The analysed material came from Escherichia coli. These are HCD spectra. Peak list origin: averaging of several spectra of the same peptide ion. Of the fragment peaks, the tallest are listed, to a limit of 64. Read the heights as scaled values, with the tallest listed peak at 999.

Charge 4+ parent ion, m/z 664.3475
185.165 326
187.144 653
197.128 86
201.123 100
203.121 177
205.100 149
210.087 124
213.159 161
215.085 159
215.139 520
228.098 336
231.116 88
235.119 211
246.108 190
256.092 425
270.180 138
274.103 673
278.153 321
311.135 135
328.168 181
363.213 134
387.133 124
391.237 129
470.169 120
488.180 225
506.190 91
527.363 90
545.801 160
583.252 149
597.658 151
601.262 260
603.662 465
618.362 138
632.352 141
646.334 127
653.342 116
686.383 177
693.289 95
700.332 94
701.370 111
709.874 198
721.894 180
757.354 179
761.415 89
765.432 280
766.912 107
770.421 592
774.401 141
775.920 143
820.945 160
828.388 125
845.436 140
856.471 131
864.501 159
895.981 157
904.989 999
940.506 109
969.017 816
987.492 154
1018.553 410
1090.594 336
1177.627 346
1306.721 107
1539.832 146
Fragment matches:
  278.153 y2 +MK
  391.237 y3 +I
  618.362 y5 +NL
  765.432 y6 +F
  864.501 y7 +V
  1090.594 y9 +PE
  545.801 y9²⁺
  1177.627 y10 +S
  721.894 y12²⁺ +HK
  1539.832 y13 +P
  770.421 y13²⁺
  820.945 y14²⁺ +T
  856.471 y15²⁺ +A
  904.989 y16²⁺ +P
  603.662 y16³⁺
  940.506 y17²⁺ +A
  969.017 y18²⁺ +G
  1018.553 y19²⁺ +V
  274.103 b3 +DGT
  506.190 b5 +MT
  761.415 y13-H2O²⁺
  895.981 y16-H2O²⁺
  256.092 b3-H2O
  387.133 b4-H2O
  488.180 b5-H2O
  601.262 b6-H2O
  700.332 b7-H2O
  757.354 b8-H2O
  828.388 b9-H2O
  246.108 a3
  185.165 int(LV-CO)
  187.144 int(TL-CO)
  197.128 int(TL-H2O)
  213.159 int(LV)
  215.139 int(TL)
  235.119 int(PH)
  270.180 int(LVG)
  363.213 int(PHK)
  632.352 int(PATPHK)
Candidate sequences:
* DGTMTLVGAPATPHKSPEVFNLIMK, high
Modified residues: none
Matched intensity: 75%
Bonds covered: 17 of 24
Protein: Aldehyde reductase YahK (yahK, P75691)
Species: Escherichia coli
Residues whose order the peaks leave open: D1-T3, M4-T5, H14-K15, P17-E18, N21-L22, M24-K25